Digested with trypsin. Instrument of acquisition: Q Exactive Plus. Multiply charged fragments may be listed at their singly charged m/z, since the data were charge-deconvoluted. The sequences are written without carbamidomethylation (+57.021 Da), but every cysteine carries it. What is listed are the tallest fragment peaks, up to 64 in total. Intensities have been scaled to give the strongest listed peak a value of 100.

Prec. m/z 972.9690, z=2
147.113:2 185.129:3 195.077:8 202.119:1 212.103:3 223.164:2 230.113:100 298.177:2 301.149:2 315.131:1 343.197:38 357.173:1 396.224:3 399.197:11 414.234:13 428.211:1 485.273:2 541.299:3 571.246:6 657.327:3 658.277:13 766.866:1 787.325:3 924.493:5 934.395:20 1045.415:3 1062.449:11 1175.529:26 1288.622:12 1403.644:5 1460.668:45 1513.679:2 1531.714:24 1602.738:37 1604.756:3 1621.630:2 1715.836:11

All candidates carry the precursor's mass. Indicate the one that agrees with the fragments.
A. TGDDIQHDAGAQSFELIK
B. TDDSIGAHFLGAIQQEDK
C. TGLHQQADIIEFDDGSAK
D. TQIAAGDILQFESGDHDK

D

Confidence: very high
Labelled peaks: y1 = 147.113; internal IA = 185.129; a2 = 202.119; b2-H2O = 212.103; b2 = 230.113; internal AAGD = 315.131; b3 = 343.197; b4-H2O = 396.224; y3 = 399.197; b4 = 414.234; b5 = 485.273; y5 = 571.246; b7 = 657.327; y6 = 658.277; y7 = 787.325; y8 = 934.395; y9-NH3 = 1045.415; y9 = 1062.449; y10 = 1175.529; y11 = 1288.622; y12 = 1403.644; y13 = 1460.668; y14-H2O = 1513.679; y14 = 1531.714; y15 = 1602.738; y16 = 1715.836